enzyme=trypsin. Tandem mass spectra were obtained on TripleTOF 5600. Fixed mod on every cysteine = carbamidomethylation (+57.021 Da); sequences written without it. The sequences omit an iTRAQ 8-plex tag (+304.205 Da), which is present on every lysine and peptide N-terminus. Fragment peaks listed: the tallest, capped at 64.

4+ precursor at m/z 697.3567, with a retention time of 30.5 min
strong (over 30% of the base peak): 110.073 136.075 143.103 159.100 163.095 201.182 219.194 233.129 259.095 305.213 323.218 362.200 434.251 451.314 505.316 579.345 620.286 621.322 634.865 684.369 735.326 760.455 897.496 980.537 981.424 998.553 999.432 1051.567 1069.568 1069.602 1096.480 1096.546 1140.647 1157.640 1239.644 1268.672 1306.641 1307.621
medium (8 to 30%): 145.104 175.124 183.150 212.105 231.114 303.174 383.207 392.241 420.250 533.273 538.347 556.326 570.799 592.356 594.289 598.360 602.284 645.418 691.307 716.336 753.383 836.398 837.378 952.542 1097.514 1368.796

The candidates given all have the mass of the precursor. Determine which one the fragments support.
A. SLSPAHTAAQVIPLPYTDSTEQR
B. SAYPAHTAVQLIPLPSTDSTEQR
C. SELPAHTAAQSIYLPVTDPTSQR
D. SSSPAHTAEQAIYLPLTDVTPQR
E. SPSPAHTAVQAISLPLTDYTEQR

Answer: A
Count of matched b and y ions: 14 for A, 4 for B, 2 for C, 2 for D and 3 for E.

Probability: 99%
Marked peaks:
- 1096.480: y(9)
- 1268.672: b(10)
- 1051.567: b(8)-H2O
- 1140.647: b(9)
- 998.553: b(7)
- 897.496: b(6)
- 1069.602: b(8)
- 980.537: b(7)-H2O
- 136.075: immonium Y
- 110.073: immonium H
- 1306.641: y(11)
- 305.213: tag ion
- 999.432: y(8)
- 981.424: y(8)-H2O
- 760.455: b(5)
- 735.326: y(6)
- 592.356: b(3)
- 303.174: y(2)
- 392.241: b(1)
- 533.273: y(4)
- 602.284: y(5)-H2O